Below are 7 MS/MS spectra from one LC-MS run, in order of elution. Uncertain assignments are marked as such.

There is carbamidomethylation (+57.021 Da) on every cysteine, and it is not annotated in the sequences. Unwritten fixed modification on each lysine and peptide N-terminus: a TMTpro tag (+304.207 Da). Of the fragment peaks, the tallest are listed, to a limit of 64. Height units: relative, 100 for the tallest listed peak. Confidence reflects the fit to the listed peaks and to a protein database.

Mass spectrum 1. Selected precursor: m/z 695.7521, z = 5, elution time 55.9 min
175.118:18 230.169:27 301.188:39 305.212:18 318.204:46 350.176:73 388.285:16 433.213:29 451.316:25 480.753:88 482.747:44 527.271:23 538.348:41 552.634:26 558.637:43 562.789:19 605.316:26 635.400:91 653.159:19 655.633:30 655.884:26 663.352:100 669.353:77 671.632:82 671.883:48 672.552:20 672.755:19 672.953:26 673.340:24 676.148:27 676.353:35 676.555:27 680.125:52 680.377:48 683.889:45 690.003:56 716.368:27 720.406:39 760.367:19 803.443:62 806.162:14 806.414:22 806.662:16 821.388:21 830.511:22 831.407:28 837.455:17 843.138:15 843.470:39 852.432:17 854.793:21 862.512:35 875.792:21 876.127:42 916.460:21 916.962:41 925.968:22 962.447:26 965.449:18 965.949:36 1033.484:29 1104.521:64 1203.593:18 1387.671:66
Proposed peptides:
* NADSEIKHST(ph)PS(ph)PTRYSLSPSK (55%)
* NADSEIKHS(ph)TPS(ph)PTRYSLSPSK (20%)
* NADSEIKHST(ph)PSPTRYSLS(ph)PSK (5%)
Localization is not certain.
Peak labels for the first candidate:
175.118 18 unknown
230.169 27 unknown
301.188 39 unknown
305.212 18 intact tag
318.204 46 y3++
350.176 73 unknown
388.285 16 unknown
433.213 29 unknown
451.316 25 y1+
480.753 88 unknown
482.747 44 unknown
527.271 23 unknown
538.348 41 y2+
552.634 26 unknown
558.637 43 unknown
562.789 19 unknown
605.316 26 b3+
635.400 91 y3+
653.159 19 unknown
655.633 30 unknown
655.884 26 unknown
663.352 100 unknown
669.353 77 unknown
671.632 82 unknown
671.883 48 y9++
672.552 20 unknown
672.755 19 unknown
672.953 26 unknown
673.340 24 unknown
676.148 27 precursor-H3PO4^5
676.353 35 precursor-H3PO4^5 isotope
676.555 27 precursor-H3PO4^5 2nd isotope
680.125 52 unknown
680.377 48 unknown
683.889 45 b7++
690.003 56 unknown
716.368 27 unknown
720.406 39 y10++
760.367 19 unknown
803.443 62 y12-H3PO4++
806.162 14 unknown
806.414 22 unknown
806.662 16 unknown
821.388 21 b5+
830.511 22 unknown
831.407 28 unknown
837.455 17 b10-H3PO4++
843.138 15 unknown
843.470 39 unknown
852.432 17 y12++
854.793 21 unknown
862.512 35 unknown
875.792 21 unknown
876.127 42 unknown
916.460 21 b6-H2O+
916.962 41 unknown
925.968 22 b11-H2O++
962.447 26 unknown
965.449 18 unknown
965.949 36 unknown
1033.484 29 unknown
1104.521 64 unknown
1203.593 18 unknown
1387.671 66 unknown

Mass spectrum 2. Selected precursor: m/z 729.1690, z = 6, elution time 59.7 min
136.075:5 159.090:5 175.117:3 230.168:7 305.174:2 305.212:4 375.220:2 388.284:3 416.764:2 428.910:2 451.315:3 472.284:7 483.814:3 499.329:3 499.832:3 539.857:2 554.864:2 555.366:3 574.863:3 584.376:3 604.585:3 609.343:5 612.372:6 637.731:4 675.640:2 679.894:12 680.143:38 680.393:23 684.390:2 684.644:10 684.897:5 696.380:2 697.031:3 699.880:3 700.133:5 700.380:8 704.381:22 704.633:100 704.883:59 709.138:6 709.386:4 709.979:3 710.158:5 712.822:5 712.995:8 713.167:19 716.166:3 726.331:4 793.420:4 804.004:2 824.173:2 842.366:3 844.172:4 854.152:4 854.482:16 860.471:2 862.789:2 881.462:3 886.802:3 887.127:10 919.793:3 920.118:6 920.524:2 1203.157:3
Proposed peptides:
* IGHHS(ph)TS(ph)DDSSAYRSVDEVNYWDKQDHPISR (10%)
* IGHHS(ph)TSDDSSAYRS(ph)VDEVNYWDKQDHPISR (10%)
* IGHHS(ph)TSDDS(ph)SAYRSVDEVNYWDKQDHPISR (10%)
* IGHHS(ph)TSDDSS(ph)AYRSVDEVNYWDKQDHPISR (5%)
Localization is not certain.
Peak labels for the first candidate:
136.075 5 imm Y
159.090 5 imm W
175.117 3 y1+
230.168 7 unknown
305.174 2 y5++
305.212 4 intact tag
375.220 2 b4++
388.284 3 unknown
416.764 2 unknown
428.910 2 y8+++
451.315 3 unknown
472.284 7 y4+
483.814 3 unknown
499.329 3 unknown
499.832 3 unknown
539.857 2 unknown
554.864 2 unknown
555.366 3 unknown
574.863 3 unknown
584.376 3 a3+
604.585 3 unknown
609.343 5 y5+
612.372 6 b3+
637.731 4 unknown
675.640 2 unknown
679.894 12 unknown
680.143 38 unknown
680.393 23 unknown
684.390 2 unknown
684.644 10 unknown
684.897 5 unknown
696.380 2 unknown
697.031 3 unknown
699.880 3 unknown
700.133 5 unknown
700.380 8 y9++
704.381 22 unknown
704.633 100 unknown
704.883 59 unknown
709.138 6 unknown
709.386 4 unknown
709.979 3 unknown
710.158 5 unknown
712.822 5 precursor-H3PO4^6
712.995 8 precursor-H3PO4^6 isotope
713.167 19 precursor-H3PO4^6 2nd isotope
716.166 3 unknown
726.331 4 precursor-NH3^6
793.420 4 y10++
804.004 2 unknown
824.173 2 unknown
842.366 3 unknown
844.172 4 unknown
854.152 4 unknown
854.482 16 unknown
860.471 2 unknown
862.789 2 unknown
881.462 3 unknown
886.802 3 unknown
887.127 10 unknown
919.793 3 unknown
920.118 6 unknown
920.524 2 unknown
1203.157 3 unknown

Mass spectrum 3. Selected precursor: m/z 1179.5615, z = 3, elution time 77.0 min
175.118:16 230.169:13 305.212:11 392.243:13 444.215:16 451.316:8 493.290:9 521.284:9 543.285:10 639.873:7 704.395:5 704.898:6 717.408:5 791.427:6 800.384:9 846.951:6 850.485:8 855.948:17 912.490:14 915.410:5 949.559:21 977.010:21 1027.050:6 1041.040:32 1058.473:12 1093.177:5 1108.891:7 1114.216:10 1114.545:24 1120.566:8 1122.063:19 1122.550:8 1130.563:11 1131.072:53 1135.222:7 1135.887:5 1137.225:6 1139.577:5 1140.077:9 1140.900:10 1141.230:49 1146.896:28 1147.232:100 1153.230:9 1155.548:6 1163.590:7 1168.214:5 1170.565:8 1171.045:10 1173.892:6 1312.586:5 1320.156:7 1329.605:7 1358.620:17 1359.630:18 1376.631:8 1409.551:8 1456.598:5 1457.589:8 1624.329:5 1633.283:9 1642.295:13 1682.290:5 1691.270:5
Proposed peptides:
* SEPVKEESSELEQPFAQDTSS(ph)VGPDR (40%)
* SEPVKEESSELEQPFAQDTS(ph)SVGPDR (40%)
* SEPVKEESSELEQPFAQDT(ph)SSVGPDR (15%)
Localization is not certain.
Peak labels for the first candidate:
175.118 16 y1+
230.169 13 unknown
305.212 11 intact tag
392.243 13 b1+
444.215 16 y4+
451.316 8 unknown
493.290 9 a2+
521.284 9 b2+
543.285 10 y5+
639.873 7 b6++
704.395 5 b7++
704.898 6 b7++ isotope
717.408 5 b4+
791.427 6 b9++
800.384 9 y8-H3PO4+
846.951 6 b10-H2O++
850.485 8 unknown
855.948 17 b10++
912.490 14 b11++
915.410 5 y9-H3PO4+
949.559 21 unknown
977.010 21 b12++
1027.050 6 unknown
1041.040 32 b13++
1058.473 12 unknown
1093.177 5 unknown
1108.891 7 unknown
1114.216 10 unknown
1114.545 24 unknown
1120.566 8 unknown
1122.063 19 unknown
1122.550 8 unknown
1130.563 11 unknown
1131.072 53 unknown
1135.222 7 unknown
1135.887 5 unknown
1137.225 6 unknown
1139.577 5 unknown
1140.077 9 unknown
1140.900 10 unknown
1141.230 49 unknown
1146.896 28 precursor-H3PO4+++
1147.232 100 precursor-H3PO4+++ isotope
1153.230 9 unknown
1155.548 6 unknown
1163.590 7 unknown
1168.214 5 unknown
1170.565 8 unknown
1171.045 10 unknown
1173.892 6 precursor-NH3+++
1312.586 5 unknown
1320.156 7 b18++
1329.605 7 unknown
1358.620 17 y13-H3PO4+
1359.630 18 y13-H3PO4+ isotope
1376.631 8 unknown
1409.551 8 unknown
1456.598 5 y13+
1457.589 8 y13+ isotope
1624.329 5 unknown
1633.283 9 unknown
1642.295 13 unknown
1682.290 5 unknown
1691.270 5 unknown

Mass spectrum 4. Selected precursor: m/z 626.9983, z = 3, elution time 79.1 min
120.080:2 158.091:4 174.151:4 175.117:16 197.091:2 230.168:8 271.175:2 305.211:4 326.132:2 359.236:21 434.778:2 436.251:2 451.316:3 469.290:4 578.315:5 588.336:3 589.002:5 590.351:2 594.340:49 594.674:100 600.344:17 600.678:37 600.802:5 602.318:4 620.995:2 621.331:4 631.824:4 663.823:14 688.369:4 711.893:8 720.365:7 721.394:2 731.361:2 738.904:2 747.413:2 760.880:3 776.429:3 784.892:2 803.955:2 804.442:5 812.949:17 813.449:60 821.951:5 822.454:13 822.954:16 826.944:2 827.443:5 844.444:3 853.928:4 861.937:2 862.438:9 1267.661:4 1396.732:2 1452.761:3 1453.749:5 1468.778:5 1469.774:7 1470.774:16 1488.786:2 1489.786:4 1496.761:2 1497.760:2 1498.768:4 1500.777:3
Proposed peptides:
* MKS(ph)LEQDALR (99%)
Chemical formula: C65[13C]14H138N17[15N]4O26PS | Bond coverage: 7 of 9 | Order not fixed by the main ion series: Q6-D7, A8-L9
Peak labels:
120.080 2 unknown
158.091 4 y1-NH3+
174.151 4 unknown
175.117 16 y1+
197.091 2 unknown
230.168 8 unknown
271.175 2 y2-NH3+
305.211 4 intact tag
326.132 2 unknown
359.236 21 y3+
434.778 2 b2++
436.251 2 b1+
451.316 3 unknown
469.290 4 b3-H3PO4++
578.315 5 unknown
588.336 3 unknown
589.002 5 unknown
590.351 2 b5-H3PO4++
594.340 49 precursor-H3PO4+++
594.674 100 precursor-H3PO4+++ isotope
600.344 17 unknown
600.678 37 unknown
600.802 5 unknown
602.318 4 y5+
620.995 2 precursor-H2O+++
621.331 4 precursor-H2O+++ isotope
631.824 4 unknown
663.823 14 unknown
688.369 4 unknown
711.893 8 b7-H3PO4++
720.365 7 unknown
721.394 2 unknown
731.361 2 y6+
738.904 2 unknown
747.413 2 b8-H3PO4++
760.880 3 b7++
776.429 3 unknown
784.892 2 unknown
803.955 2 b9-H3PO4++
804.442 5 unknown
812.949 17 unknown
813.449 60 unknown
821.951 5 unknown
822.454 13 unknown
822.954 16 unknown
826.944 2 unknown
827.443 5 unknown
844.444 3 y7+
853.928 4 unknown
861.937 2 unknown
862.438 9 unknown
1267.661 4 unknown
1396.732 2 unknown
1452.761 3 unknown
1453.749 5 unknown
1468.778 5 unknown
1469.774 7 unknown
1470.774 16 unknown
1488.786 2 unknown
1489.786 4 unknown
1496.761 2 unknown
1497.760 2 unknown
1498.768 4 unknown
1500.777 3 unknown

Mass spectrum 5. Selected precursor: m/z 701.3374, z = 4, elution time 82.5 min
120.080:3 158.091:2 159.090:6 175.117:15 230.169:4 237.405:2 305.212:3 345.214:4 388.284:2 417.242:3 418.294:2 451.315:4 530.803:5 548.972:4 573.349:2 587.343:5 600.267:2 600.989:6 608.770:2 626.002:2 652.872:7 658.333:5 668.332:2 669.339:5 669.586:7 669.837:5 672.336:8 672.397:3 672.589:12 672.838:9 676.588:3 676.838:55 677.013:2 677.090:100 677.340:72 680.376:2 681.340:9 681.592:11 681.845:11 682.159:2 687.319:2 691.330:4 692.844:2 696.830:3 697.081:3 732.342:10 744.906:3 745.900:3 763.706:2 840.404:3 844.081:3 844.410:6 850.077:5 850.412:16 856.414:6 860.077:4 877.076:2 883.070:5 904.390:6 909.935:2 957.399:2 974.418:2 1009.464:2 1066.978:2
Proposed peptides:
* IRDLSGNLWERSS(ph)GDGEELER (55%)
* IRDLSGNLWERS(ph)SGDGEELER (45%)
Localization is not certain.
Protein: UDP-sugar transporter protein SLC35A5 (SLC35A5, Q9BS91)
Peak labels for the first candidate:
120.080 3 unknown
158.091 2 y1-NH3+
159.090 6 imm W
175.117 15 y1+
230.169 4 unknown
237.405 2 unknown
305.212 3 intact tag
345.214 4 b3++
388.284 2 unknown
417.242 3 y3+
418.294 2 b1+
451.315 4 unknown
530.803 5 b7++
548.972 4 b11+++
573.349 2 unknown
587.343 5 b8++
600.267 2 unknown
600.989 6 unknown
608.770 2 y11-H3PO4++
626.002 2 unknown
652.872 7 unknown
658.333 5 unknown
668.332 2 unknown
669.339 5 unknown
669.586 7 unknown
669.837 5 unknown
672.336 8 unknown
672.397 3 b3-NH3+
672.589 12 unknown
672.838 9 unknown
676.588 3 unknown
676.838 55 precursor-H3PO4++++
677.013 2 unknown
677.090 100 precursor-H3PO4++++ isotope
677.340 72 precursor-H3PO4++++ 2nd isotope
680.376 2 b9++
681.340 9 unknown
681.592 11 unknown
681.845 11 unknown
682.159 2 unknown
687.319 2 unknown
691.330 4 unknown
692.844 2 unknown
696.830 3 precursor-H2O++++
697.081 3 precursor-NH3++++
732.342 10 y6+
744.906 3 b10++
745.900 3 unknown
763.706 2 unknown
840.404 3 unknown
844.081 3 unknown
844.410 6 unknown
850.077 5 unknown
850.412 16 unknown
856.414 6 unknown
860.077 4 unknown
877.076 2 unknown
883.070 5 unknown
904.390 6 y8+
909.935 2 unknown
957.399 2 y16++
974.418 2 unknown
1009.464 2 unknown
1066.978 2 unknown

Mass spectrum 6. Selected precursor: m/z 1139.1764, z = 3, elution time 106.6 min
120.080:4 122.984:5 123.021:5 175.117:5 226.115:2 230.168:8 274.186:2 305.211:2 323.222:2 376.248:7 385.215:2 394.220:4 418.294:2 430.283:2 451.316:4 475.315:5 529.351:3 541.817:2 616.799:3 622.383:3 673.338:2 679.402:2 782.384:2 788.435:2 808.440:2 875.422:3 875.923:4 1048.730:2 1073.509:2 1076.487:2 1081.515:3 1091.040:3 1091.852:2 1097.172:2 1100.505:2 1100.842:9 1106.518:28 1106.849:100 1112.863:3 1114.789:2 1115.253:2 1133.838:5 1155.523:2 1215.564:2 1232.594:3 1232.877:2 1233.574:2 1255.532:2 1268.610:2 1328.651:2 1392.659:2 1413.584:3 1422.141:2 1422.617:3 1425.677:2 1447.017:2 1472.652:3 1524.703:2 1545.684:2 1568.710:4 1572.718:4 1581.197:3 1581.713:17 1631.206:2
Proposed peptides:
* AVFGESGGGGGSGEDEQFLGFGS(ph)DEEVRVR (90%)
Chemical formula: C136[13C]7H217N38[15N]2O55P | Bond coverage: 11 of 29 | Order not fixed by the main ion series: S6-D15, E16-D24
Peak labels:
120.080 4 imm F
122.984 5 unknown
123.021 5 unknown
175.117 5 y1+
226.115 2 unknown
230.168 8 unknown
274.186 2 y2+
305.211 2 intact tag
323.222 2 unknown
376.248 7 b1+
385.215 2 y6-H2O++
394.220 4 y6++
418.294 2 unknown
430.283 2 y3+
451.316 4 unknown
475.315 5 b2+
529.351 3 y4+
541.817 2 unknown
616.799 3 y11-H3PO4++
622.383 3 b3+
673.338 2 y12-H3PO4++
679.402 2 b4+
782.384 2 unknown
788.435 2 unknown
808.440 2 b5+
875.422 3 y15-H3PO4++
875.923 4 y15-H3PO4++ isotope
1048.730 2 unknown
1073.509 2 unknown
1076.487 2 unknown
1081.515 3 unknown
1091.040 3 unknown
1091.852 2 unknown
1097.172 2 unknown
1100.505 2 unknown
1100.842 9 unknown
1106.518 28 precursor-H3PO4+++
1106.849 100 precursor-H3PO4+++ isotope
1112.863 3 unknown
1114.789 2 unknown
1115.253 2 unknown
1133.838 5 unknown
1155.523 2 unknown
1215.564 2 unknown
1232.594 3 y11-H3PO4+
1232.877 2 unknown
1233.574 2 unknown
1255.532 2 y10-H2O+
1268.610 2 unknown
1328.651 2 unknown
1392.659 2 unknown
1413.584 3 unknown
1422.141 2 unknown
1422.617 3 unknown
1425.677 2 unknown
1447.017 2 unknown
1472.652 3 unknown
1524.703 2 unknown
1545.684 2 unknown
1568.710 4 b15+
1572.718 4 y13-H2O+
1581.197 3 unknown
1581.713 17 unknown
1631.206 2 unknown

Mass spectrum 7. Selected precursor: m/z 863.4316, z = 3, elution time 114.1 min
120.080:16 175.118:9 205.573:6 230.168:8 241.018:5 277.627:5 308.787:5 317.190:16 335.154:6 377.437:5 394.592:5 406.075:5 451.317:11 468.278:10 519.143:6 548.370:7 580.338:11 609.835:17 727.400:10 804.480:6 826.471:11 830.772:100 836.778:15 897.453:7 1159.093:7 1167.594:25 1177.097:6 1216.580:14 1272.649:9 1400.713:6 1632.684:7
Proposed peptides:
* GFAFVTFES(ph)PADAKDAAR (85%)
* GFAFVT(ph)FESPADAKDAAR (5%)
Localization is not certain.
Chemical formula: C102[13C]14H177N24[15N]4O36P | Bond coverage: 7 of 17 | Order not fixed by the main ion series: G1-A3, T6-S9, P10-D12, A13-D15
Peak labels for the first candidate:
120.080 16 imm F
175.118 9 y1+
205.573 6 unknown
230.168 8 unknown
241.018 5 unknown
277.627 5 unknown
308.787 5 unknown
317.190 16 y3+
335.154 6 unknown
377.437 5 unknown
394.592 5 unknown
406.075 5 unknown
451.317 11 unknown
468.278 10 y6++
519.143 6 unknown
548.370 7 unknown
580.338 11 b3+
609.835 17 y9++
727.400 10 b4+
804.480 6 unknown
826.471 11 b5+
830.772 100 precursor-H3PO4+++
836.778 15 unknown
897.453 7 unknown
1159.093 7 unknown
1167.594 25 unknown
1177.097 6 unknown
1216.580 14 unknown
1272.649 9 b9-H3PO4+
1400.713 6 unknown
1632.684 7 unknown

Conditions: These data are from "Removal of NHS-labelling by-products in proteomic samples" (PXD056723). Species in the dataset: Homo sapiens and Bos taurus. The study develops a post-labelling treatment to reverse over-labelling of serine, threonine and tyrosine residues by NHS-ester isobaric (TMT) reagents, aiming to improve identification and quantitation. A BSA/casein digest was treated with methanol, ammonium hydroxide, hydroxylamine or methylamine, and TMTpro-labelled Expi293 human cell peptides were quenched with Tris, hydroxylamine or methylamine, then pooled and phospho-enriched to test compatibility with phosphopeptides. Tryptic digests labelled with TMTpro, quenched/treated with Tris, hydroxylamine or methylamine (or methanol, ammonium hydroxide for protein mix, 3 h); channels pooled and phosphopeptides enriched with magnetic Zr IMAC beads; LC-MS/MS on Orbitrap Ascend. Sample details: strain: Expi293; material: cell line tryptic peptides; treatment: pooled quench conditions; extract: phosphopeptide enriched (Zr IMAC); pooled channels: Tris, hydroxylamine, methylamine quench. Proteolytic enzyme: trypsin. MS/MS on Orbitrap Ascend, fragmentation by HCD.